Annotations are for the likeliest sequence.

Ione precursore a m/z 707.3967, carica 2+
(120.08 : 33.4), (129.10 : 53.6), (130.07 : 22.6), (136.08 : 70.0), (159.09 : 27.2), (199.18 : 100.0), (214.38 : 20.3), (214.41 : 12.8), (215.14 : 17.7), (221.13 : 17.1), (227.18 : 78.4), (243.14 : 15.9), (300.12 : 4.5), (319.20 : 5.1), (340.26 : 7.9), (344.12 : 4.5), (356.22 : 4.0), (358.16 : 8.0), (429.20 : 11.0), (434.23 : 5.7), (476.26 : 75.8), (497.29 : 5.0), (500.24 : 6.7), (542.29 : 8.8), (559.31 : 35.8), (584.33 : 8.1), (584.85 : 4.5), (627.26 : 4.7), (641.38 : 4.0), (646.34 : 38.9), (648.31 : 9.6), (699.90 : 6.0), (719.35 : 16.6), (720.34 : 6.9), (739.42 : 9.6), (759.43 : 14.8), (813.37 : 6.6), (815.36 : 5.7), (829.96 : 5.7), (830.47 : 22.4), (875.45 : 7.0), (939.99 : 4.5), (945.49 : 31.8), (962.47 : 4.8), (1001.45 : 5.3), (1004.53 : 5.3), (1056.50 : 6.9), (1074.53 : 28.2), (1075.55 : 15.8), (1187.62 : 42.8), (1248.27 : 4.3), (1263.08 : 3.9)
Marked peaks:
559.31 → y5
646.34 → y6 +S
759.43 → y7 +I
830.47 → y8 +A
945.49 → y9 +D
1074.53 → y10 +E
1187.62 → y11 +I
227.18 → b2 +II
340.26 → b3 +I
584.33 → b5 +ED
129.10 → y1-H2O
542.29 → y5-NH3
199.18 → a2
215.14 → IE-CO internal
243.14 → IE internal
356.22 → IIE internal
358.16 → IED internal
429.20 → IEDA internal
Leading candidate: IIIEDAISPSDLK
Confidence in the match: confident
Formula: C63H108N14O22 | Error: +1.8 ppm | Explained intensity: 54% | Bond coverage: 7 of 12 | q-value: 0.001 | Species: Plasmodium falciparum | Neutral mass: 1412.779 Da

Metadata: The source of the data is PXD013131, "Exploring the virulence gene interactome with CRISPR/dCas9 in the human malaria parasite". Species of origin: Plasmodium falciparum 3D7. Sample conditions: strain: 3D7. Peptides were produced with trypsin as the protease. MS/MS on Q Exactive HF-X, fragmentation by HCD.